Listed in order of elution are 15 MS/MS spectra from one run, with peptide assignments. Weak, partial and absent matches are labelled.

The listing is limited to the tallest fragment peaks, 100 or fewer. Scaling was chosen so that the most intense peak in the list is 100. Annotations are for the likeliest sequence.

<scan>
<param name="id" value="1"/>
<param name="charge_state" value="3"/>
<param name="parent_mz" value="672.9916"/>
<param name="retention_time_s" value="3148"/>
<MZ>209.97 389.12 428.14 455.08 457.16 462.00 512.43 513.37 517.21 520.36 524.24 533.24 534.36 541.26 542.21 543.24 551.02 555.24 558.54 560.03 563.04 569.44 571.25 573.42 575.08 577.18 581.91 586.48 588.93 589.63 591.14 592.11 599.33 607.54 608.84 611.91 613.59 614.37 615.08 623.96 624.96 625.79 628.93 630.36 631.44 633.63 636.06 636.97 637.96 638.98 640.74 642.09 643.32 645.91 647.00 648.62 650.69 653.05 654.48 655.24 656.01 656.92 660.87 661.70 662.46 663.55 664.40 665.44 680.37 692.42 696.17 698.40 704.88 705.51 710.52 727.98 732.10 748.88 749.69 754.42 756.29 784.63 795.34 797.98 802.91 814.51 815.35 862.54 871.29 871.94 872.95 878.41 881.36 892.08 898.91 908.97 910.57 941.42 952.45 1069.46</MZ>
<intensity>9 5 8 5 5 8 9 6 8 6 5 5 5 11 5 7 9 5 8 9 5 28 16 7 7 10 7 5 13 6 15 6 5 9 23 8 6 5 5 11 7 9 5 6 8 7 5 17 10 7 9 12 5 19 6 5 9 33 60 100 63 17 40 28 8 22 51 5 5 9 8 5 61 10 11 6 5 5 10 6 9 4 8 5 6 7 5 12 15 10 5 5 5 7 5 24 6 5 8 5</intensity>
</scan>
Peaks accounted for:
517.21 y4
908.97 y7 +NDY
569.44 y9 2+ +NN
625.79 y10 2+ +L
654.48 y11 2+ +G
704.88 y12 2+ +T
608.84 b6
871.29 b16 2+
Rank 1: FSSTSVTGLNNNDYQITR - 99%

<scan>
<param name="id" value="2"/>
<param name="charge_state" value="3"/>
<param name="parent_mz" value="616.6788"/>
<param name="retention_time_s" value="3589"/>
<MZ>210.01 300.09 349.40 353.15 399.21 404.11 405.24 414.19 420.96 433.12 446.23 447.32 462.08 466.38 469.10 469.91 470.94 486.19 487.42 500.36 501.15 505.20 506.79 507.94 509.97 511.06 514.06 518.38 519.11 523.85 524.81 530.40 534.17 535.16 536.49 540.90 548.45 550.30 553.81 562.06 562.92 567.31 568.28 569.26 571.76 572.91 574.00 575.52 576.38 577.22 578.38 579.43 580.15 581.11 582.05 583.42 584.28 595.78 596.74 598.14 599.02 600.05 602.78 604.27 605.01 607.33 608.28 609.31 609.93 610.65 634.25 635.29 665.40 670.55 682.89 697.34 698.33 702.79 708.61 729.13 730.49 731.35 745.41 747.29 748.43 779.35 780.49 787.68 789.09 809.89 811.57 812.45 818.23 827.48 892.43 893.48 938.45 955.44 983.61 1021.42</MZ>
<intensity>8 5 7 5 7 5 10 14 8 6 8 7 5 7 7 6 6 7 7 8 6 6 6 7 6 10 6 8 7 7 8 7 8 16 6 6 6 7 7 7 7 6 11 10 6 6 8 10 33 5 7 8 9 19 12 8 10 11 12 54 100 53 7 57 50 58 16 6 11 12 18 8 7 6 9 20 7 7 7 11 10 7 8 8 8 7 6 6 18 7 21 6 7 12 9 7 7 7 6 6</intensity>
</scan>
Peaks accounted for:
955.44 y9
535.16 y10 2+ +I
583.42 y11 2+ +P
568.28 b6
576.38 b12 2+
789.09 y15-H2O 2+
697.34 y6 or y13 2+
610.65 precursor-H2O 3+
Rank 1: GPVSNIDPIGNSPVIIQK - 90%

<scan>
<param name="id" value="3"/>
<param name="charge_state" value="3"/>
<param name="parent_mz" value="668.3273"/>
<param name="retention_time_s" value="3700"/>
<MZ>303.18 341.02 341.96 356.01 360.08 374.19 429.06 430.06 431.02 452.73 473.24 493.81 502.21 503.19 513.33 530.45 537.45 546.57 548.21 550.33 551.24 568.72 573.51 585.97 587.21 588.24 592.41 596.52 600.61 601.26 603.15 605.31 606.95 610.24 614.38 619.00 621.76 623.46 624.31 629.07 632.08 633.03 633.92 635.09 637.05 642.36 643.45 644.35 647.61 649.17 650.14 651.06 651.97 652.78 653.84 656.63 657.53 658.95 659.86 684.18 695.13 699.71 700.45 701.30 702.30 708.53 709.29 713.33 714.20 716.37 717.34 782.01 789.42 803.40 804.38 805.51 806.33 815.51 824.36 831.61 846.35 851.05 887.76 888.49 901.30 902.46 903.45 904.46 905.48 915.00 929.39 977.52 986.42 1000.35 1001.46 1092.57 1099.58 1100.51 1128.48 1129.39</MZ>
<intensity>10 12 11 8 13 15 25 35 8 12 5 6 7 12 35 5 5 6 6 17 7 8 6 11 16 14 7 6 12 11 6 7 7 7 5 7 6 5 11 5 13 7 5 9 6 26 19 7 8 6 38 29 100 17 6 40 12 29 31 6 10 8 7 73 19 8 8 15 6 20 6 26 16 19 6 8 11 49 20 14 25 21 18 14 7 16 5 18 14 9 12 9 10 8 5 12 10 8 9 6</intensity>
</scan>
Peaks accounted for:
303.18 y2 +QR
374.19 y3 +A
473.24 y4 +V
587.21 y5 +N
716.37 y6 +E
803.40 y7 +S
904.46 y8 +T
452.73 y8 2+
651.97 y12 2+
708.53 y13 2+ +L
902.46 y16 2+ +DC(+57.02)L
701.30 b6
929.39 b8 +PM
986.42 b9 +G
493.81 b9 2+
1099.58 b10 +I
550.33 b10 2+
815.51 b15 2+
851.05 b16 2+ +A
915.00 b17 2+ +Q
702.30 b6 isotope
717.34 y6 isotope
804.38 y7 isotope
1100.51 b10 isotope
Rank 1: AQDC(+57.02)LLPMGITSENVAQR - 99%

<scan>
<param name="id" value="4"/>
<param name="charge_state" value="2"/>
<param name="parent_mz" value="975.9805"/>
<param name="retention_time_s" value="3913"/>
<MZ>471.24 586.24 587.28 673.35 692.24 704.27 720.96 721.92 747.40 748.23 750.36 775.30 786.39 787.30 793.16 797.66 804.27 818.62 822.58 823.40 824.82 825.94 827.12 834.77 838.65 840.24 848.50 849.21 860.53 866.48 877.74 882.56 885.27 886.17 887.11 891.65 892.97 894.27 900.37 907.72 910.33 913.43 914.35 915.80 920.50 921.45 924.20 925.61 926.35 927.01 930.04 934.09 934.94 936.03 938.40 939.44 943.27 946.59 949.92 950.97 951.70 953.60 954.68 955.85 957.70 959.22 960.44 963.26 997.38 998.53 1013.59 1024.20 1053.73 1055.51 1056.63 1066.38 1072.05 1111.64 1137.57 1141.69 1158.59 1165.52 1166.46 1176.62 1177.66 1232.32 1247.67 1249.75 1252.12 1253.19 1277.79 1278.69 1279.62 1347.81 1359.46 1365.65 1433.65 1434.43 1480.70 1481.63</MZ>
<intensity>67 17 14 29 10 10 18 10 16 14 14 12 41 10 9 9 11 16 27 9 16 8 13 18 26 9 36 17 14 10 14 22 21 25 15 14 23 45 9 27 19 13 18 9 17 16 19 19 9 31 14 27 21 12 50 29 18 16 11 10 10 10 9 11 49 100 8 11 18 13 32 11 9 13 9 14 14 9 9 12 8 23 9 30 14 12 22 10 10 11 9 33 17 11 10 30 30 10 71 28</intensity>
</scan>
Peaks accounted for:
471.24 y4
586.24 y5 +D
673.35 y6 +S
786.39 y7 +L
1013.59 y9 +QV
1176.62 y10 +Y
1247.67 y11 +A
1433.65 y13 +GE
704.27 b6
775.30 b7 +A
938.40 b8 +Y
1066.38 b9 +Q
1165.52 b10 +V
1278.69 b11 +L
1365.65 b12 +S
1480.70 b13 +D
1158.59 y10-H2O
747.40 a7
787.30 y7 isotope
939.44 b8 isotope
1166.46 b10 isotope
1177.66 y10 isotope
1279.62 b11 isotope
1481.63 b13 isotope
Rank 1: FQELGEAYQVLSDPAQR - 99%

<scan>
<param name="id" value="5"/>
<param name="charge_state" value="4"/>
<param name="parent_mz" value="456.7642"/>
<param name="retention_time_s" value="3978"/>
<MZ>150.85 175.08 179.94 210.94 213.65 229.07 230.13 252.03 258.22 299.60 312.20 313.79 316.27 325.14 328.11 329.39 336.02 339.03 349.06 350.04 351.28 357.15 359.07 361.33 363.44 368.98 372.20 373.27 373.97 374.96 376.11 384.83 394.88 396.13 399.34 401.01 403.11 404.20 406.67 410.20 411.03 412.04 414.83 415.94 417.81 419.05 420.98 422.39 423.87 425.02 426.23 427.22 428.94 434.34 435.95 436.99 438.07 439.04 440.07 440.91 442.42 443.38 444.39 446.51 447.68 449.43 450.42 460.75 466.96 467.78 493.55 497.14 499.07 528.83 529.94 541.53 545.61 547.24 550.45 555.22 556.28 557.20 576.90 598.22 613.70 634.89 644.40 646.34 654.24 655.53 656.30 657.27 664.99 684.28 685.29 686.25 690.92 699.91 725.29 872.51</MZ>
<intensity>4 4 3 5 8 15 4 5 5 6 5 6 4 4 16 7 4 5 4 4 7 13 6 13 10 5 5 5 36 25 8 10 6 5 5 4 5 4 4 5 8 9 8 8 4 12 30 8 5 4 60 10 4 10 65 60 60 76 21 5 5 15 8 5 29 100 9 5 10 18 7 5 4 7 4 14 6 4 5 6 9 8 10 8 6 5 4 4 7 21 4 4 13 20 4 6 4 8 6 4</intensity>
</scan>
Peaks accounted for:
175.08 y1 +R
426.23 y4 +PPG
598.22 y6 +TA
384.83 y8 2+ +GL
555.22 b5
363.44 b7 2+ +VA
872.51 b8 +F
699.91 b14 2+
541.53 y11-H2O 2+
655.53 b13-H2O 2+
427.22 y4 isotope
Rank 1: TEKPVVAFIAGLTAPPGR - 99%

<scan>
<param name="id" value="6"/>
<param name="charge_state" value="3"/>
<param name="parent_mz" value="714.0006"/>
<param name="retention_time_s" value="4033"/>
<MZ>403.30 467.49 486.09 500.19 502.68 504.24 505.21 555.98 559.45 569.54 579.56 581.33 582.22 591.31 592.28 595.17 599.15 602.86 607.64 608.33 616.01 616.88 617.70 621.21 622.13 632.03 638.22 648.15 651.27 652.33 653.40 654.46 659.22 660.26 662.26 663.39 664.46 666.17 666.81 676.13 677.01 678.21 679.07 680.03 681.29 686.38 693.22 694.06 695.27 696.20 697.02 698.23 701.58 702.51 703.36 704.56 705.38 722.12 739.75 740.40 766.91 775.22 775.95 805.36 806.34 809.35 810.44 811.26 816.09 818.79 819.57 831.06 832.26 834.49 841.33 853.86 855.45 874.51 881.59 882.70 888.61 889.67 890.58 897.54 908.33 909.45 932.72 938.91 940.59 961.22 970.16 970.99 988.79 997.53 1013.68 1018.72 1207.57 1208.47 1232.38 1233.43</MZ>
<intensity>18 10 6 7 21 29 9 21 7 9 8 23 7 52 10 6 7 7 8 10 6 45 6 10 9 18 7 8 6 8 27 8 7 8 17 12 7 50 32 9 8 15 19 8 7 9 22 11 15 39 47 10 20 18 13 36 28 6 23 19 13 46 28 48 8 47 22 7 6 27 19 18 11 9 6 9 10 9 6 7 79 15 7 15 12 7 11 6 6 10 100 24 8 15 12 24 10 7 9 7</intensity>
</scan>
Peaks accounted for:
504.24 y4
591.31 y5 +S
662.26 y6 +A
809.35 y7 +F
908.33 y8 +V
841.33 y16 2+
1232.38 b12
616.88 b12 2+
666.17 b13 2+ +V
739.75 b14 2+ +F
775.22 b15 2+ +A
818.79 b16 2+ +S
997.53 b19 2+ +EVE
581.33 b11 2+ or y11-H2O 2+
505.21 y4 isotope
592.28 y5 isotope
810.44 y7 isotope
909.45 y8 isotope
1233.43 b12 isotope
Rank 1: ANC(+57.02)IDSTQAAEAVFASEVEK - 99%

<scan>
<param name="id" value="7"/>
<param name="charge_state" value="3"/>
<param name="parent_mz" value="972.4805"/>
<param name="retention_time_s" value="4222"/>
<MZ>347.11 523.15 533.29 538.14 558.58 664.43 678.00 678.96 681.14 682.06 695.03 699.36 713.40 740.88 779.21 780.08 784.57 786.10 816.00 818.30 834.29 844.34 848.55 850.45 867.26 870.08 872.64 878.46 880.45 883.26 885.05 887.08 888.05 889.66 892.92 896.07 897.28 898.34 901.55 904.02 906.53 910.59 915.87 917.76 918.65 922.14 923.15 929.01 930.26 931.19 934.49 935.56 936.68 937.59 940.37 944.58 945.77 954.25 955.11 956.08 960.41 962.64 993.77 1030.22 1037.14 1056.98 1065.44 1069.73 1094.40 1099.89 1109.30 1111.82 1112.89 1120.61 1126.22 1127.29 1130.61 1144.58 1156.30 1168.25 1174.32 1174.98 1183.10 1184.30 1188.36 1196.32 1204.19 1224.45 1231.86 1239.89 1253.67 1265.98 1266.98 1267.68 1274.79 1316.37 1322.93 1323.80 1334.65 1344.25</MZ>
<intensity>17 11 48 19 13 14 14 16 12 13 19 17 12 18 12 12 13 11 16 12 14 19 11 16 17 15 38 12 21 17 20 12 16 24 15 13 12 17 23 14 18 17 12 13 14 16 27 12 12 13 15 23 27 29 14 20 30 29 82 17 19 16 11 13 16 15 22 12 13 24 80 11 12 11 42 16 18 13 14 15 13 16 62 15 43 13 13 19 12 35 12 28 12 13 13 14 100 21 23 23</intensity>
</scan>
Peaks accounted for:
347.11 y3 +VTK
533.29 y5 +SV
844.34 y8 +PTL
901.55 y9 +G
1130.61 y11 +ND
816.00 y17 2+
887.08 y19 2+ +AA
993.77 y22 2+ +AAA
1109.30 y25 2+ +SGS
1144.58 y26 2+ +A
1188.36 y27 2+ +S
1322.93 y30 2+ +PTA
699.36 b8
678.96 b17 2+
1334.65 b31 2+
1183.10 b28-H2O 2+
Rank 1: (+42.01)-AASPTASASGSAAAAAAAASEANDGPTLSVVTK - 99%

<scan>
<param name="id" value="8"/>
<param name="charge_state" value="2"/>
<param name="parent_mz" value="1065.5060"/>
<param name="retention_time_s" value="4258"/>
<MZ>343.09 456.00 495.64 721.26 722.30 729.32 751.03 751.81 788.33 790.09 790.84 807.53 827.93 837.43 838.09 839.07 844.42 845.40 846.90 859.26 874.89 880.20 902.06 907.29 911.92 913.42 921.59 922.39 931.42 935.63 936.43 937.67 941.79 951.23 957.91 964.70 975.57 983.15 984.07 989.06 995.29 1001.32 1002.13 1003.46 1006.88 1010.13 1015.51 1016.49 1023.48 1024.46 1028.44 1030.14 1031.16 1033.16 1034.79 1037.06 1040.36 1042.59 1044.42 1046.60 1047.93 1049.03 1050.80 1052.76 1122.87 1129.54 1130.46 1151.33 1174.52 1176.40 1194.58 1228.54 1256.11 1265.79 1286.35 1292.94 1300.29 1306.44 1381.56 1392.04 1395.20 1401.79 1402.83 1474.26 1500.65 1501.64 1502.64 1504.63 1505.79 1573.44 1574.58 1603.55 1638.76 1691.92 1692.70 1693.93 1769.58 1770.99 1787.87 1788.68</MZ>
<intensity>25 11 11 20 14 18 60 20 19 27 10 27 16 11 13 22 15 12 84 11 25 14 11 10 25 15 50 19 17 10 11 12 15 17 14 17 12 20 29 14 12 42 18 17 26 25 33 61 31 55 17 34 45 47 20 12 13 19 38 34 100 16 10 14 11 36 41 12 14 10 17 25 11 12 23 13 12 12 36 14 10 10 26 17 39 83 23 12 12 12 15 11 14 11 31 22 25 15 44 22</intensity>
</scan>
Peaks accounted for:
343.09 y3 +PAR
729.32 y7
844.42 y8 +D
1129.54 y11 +GDI
1228.54 y12 +V
1030.14 y18 2+
1001.32 b8
1286.35 b11 +GDI
1787.87 b16
721.26 b6-H2O
1040.36 b9-H2O
1002.13 b8 isotope
1788.68 b16 isotope
Rank 1: AM(+15.99)LDEYYVGDIDTATIPAR - 90%

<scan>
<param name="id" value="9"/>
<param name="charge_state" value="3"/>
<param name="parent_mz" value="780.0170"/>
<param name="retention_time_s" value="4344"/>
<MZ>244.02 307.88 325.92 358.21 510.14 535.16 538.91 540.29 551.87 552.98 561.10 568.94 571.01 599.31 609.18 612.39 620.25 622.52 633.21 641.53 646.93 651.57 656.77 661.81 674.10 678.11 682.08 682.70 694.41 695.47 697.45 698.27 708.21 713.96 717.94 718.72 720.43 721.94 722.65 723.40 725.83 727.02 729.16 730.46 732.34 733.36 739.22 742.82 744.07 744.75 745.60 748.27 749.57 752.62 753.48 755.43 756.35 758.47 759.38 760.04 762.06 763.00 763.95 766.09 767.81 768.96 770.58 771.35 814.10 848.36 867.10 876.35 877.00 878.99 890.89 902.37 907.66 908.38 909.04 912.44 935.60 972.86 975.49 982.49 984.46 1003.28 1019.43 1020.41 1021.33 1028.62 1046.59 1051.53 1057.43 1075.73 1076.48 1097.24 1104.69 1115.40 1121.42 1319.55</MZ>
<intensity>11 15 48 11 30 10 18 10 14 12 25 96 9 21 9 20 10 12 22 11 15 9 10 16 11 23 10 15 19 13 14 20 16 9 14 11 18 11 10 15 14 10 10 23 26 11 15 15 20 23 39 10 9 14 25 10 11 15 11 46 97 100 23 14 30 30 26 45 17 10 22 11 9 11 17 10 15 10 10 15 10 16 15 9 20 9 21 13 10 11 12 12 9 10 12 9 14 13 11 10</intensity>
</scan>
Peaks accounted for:
694.41 y6
1019.43 y9 +PDI
1076.48 y10 +G
538.91 y10 2+
612.39 y11 2+ +F
678.11 y12 2+ +M
984.46 b9
1115.40 b10 +M
1319.55 b12 +FG
358.21 y3-H2O
1020.41 y9 isotope
Rank 1: YSGDTPYSLMFGPDIC(+57.02)GTQTK - 90%

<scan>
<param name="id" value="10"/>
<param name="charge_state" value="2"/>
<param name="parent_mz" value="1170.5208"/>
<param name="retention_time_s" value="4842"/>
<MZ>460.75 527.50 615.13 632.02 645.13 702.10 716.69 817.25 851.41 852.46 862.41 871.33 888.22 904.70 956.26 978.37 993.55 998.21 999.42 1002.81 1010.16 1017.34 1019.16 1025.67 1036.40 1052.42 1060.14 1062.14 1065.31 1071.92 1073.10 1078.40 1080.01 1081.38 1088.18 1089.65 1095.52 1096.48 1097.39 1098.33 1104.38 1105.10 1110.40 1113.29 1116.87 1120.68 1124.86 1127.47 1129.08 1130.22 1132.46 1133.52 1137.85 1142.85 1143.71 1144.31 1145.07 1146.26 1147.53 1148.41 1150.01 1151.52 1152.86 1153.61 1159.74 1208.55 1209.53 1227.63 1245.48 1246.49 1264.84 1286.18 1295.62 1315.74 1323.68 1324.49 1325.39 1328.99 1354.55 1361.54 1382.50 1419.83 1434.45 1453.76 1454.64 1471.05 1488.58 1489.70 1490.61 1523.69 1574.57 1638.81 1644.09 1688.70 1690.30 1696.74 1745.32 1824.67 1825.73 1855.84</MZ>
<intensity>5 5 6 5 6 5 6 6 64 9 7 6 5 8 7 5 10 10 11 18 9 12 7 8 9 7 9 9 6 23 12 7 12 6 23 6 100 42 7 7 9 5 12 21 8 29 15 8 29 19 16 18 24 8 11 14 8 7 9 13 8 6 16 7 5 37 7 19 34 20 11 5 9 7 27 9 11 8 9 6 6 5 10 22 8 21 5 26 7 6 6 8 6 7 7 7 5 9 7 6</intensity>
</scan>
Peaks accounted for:
851.41 y7
1095.52 y9 +PF
1208.55 y10 +L
1323.68 y11 +D
1523.69 y13 +AE
1638.81 y14 +D
1824.67 y16 +EG
978.37 y17 2+ +M
817.25 b8
1017.34 b10 +AE
1132.46 b11 +D
1245.48 b12 +L
1489.70 b14 +PF
1078.40 y9-NH3
871.33 b9-NH3
999.42 b10-H2O
1227.63 b12-H2O
852.46 y7 isotope
1096.48 y9 isotope
1209.53 y10 isotope
1246.49 b12 isotope
1324.49 y11 isotope
1490.61 b14 isotope
1825.73 y16 isotope
Rank 1: GVDIMEGDAEDLPFPTDTFDR - 99%

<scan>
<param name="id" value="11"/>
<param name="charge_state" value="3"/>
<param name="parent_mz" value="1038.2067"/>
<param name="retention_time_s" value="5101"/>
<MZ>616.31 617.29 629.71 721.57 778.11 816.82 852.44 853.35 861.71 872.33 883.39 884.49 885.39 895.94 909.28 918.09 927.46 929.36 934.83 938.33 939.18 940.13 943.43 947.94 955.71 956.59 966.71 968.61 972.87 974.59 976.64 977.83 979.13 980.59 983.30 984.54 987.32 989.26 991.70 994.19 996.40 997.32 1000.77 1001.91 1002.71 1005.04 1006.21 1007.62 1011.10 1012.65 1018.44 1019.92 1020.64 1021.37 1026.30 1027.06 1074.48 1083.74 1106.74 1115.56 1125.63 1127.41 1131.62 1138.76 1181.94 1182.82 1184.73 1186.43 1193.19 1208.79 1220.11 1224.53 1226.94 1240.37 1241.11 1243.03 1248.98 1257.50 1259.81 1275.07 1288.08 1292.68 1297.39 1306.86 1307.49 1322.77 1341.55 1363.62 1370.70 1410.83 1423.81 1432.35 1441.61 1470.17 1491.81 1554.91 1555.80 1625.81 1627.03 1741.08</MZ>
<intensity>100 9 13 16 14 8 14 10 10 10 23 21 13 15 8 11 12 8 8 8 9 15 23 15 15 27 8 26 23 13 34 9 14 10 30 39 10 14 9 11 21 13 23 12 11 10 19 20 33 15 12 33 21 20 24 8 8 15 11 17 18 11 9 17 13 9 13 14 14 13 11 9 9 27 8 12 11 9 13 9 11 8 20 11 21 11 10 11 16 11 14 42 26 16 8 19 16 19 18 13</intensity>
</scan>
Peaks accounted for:
616.31 y6
883.39 y9 +GPI
984.54 y10 +T
1131.62 y11 +F
1259.81 y12 +Q
1208.79 y23 2+
980.59 b10
1257.50 b12 +NY
1370.70 b13 +L
1554.91 b15 +AL
778.11 b15 2+
1625.81 b16 +A
927.46 b18 2+ +NN
991.70 b19 2+ +Q
1115.56 b21 2+ +FT
966.71 y10-H2O
1432.35 b28-H2O 2+
1441.61 b14 or b28 2+
617.29 y6 isotope
1555.80 b15 isotope
Rank 1: IPSNLGDSPVNYLALANNQFTGPIPSSIGR - 90%

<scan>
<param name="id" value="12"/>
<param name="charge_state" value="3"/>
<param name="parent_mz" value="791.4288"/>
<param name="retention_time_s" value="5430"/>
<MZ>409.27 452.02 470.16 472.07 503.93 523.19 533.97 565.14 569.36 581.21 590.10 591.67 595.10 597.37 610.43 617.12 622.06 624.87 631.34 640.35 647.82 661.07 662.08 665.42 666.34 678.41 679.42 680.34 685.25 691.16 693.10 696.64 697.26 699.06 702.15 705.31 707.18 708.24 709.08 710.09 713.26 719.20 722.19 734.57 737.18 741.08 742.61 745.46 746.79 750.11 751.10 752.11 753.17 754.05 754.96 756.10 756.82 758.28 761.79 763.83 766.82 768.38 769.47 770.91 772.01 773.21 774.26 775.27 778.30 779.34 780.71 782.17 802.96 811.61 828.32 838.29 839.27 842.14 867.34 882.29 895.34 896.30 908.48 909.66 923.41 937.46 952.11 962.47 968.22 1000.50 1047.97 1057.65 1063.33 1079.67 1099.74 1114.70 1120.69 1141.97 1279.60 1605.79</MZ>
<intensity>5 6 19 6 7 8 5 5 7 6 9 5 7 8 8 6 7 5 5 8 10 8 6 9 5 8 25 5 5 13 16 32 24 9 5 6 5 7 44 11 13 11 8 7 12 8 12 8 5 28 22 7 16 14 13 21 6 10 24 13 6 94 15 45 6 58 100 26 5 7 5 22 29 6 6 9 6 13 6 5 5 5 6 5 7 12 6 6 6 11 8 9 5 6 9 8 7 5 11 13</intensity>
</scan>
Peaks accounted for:
768.38 y9
1279.60 b12
640.35 b12 2+
697.26 b13 2+ +I
802.96 b15 2+ +LV
908.48 b18 2+ +PGG
1000.50 b20 2+ +SP
962.47 y11-H2O
678.41 b6-H2O
679.42 b6-NH3
470.16 y5 or b4
680.34 b6-NH3 isotope
769.47 y9 isotope
Rank 1: LDQILLNGNNIAILVPGGSPPDAA - 60% or other - 40%

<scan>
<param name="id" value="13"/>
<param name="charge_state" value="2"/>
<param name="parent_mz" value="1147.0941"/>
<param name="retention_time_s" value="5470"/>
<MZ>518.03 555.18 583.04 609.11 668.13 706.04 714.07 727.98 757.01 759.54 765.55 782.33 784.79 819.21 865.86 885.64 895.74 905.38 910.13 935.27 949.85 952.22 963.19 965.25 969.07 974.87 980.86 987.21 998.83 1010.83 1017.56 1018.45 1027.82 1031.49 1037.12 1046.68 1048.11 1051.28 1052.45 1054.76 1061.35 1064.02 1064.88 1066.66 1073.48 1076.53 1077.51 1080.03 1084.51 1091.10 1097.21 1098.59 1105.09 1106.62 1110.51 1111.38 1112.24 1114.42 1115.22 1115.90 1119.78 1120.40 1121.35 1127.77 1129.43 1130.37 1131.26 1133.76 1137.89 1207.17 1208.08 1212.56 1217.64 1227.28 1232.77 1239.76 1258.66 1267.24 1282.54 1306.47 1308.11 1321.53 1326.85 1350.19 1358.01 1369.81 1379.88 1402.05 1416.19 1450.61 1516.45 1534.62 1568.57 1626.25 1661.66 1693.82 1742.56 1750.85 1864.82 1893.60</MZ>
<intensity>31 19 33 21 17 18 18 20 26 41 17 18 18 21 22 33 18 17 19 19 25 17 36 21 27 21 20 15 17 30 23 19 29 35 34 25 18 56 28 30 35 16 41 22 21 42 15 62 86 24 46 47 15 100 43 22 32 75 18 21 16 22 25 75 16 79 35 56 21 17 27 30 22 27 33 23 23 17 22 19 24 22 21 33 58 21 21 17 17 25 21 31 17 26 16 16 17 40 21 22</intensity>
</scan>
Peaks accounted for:
759.54 y7
1076.53 y10 +GFL
1133.76 y11 +G
1232.77 y12 +V
1379.88 y13 +F
1450.61 y14 +A
1693.82 y17 +AGD
1750.85 y18 +G
1864.82 y19 +N
1061.35 b11
1217.64 b13 +VG
1534.62 b16 +GFL
1077.51 y10 isotope
Rank 1: LVDTNGAGDAFVGGFLSQLVQGK - 90%

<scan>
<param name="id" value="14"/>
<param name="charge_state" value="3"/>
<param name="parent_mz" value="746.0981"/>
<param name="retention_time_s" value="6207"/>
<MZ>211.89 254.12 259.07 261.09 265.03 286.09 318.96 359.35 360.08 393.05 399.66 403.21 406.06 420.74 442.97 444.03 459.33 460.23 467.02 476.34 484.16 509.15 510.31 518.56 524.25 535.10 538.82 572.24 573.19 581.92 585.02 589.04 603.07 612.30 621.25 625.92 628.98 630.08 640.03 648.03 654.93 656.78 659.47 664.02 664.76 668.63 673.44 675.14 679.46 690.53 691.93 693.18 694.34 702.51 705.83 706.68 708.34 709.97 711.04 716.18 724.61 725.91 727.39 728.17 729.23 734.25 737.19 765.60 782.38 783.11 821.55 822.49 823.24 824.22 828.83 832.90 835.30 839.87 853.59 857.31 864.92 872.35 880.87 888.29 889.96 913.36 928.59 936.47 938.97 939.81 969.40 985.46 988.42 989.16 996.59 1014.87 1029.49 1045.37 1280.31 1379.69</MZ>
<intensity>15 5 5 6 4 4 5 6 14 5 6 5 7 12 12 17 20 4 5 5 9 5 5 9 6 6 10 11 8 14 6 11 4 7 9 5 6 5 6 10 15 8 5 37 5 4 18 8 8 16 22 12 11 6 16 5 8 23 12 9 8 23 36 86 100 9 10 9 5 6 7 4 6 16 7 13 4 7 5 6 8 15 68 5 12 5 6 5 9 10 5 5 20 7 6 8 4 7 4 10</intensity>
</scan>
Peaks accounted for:
261.09 y2 +NK
360.08 y3 +V
459.33 y4 +V
572.24 y5 +L
673.44 y6 +T
928.59 y9 +ALA
708.34 y14 2+
864.92 y17 2+ +IAE
621.25 b6
821.55 b8 +AE
936.47 b9 +D
518.56 b10 2+ +V
654.93 b13 2+ +SGE
1379.69 b14 +A
690.53 b14 2+
832.90 b17 2+ +LAT
889.96 b18 2+ +L
938.97 b19 2+ +V
988.42 b20 2+ +V
727.39 y7-NH3
824.22 b17-H2O 2+
880.87 b18-H2O 2+
254.12 a3
460.23 y4 isotope
822.49 b8 isotope
Rank 1: APLLIIAEDVSGEALATLVVNK - 90%

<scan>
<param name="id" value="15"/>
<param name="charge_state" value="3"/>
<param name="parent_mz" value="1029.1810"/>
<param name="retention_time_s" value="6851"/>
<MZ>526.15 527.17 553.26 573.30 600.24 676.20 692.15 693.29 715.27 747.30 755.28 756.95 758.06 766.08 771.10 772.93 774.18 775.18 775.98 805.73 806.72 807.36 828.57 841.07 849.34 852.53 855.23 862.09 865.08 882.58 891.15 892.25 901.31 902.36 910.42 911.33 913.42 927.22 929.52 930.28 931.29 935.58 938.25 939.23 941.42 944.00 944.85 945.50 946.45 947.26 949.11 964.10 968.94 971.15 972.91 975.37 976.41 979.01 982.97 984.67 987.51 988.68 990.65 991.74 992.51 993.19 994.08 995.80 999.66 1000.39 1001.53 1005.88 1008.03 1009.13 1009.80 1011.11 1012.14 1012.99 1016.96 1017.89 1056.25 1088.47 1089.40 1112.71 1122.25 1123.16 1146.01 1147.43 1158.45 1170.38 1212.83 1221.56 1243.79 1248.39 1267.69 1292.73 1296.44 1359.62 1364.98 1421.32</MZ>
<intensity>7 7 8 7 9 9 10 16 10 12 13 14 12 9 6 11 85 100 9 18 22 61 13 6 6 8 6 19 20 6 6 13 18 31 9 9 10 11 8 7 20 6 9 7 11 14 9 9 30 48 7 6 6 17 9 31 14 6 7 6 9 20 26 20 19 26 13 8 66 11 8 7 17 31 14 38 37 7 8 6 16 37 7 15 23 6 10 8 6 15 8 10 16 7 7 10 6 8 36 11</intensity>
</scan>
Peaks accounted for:
573.30 y7
715.27 y9 +AA
828.57 y10 +L
941.42 y11 +L
1267.69 y14 +PTQ
692.15 y15 2+ +D
806.72 y17 2+ +ND
913.42 y19 2+ +VD
971.15 y20 2+ +D
999.66 y21 2+ +G
1056.25 y22 2+ +L
1112.71 y23 2+ +L
1243.79 y25 2+ +FD
1364.98 y27 2+ +NQ
1421.32 y28 2+ +L
600.24 b5
747.30 b6 +F
975.37 b8 +DL
1088.47 b9 +L
1359.62 b12 +GDV
852.53 b15 2+ +DND
1009.13 b18 2+ +DPT
1221.56 b22 2+
1292.73 b24 2+ +AA
1170.38 y24 2+ or y13
976.41 b8 isotope
1089.40 b9 isotope
Rank 1: (+42.01)-TTLNQFDLLGDVDNDDPTQLLAAAAAAAAK - 99%

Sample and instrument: Proteolysis was carried out with trypsin. Fragmentation by CID. Low-resolution MS/MS; allow 0.5 m/z on fragment masses.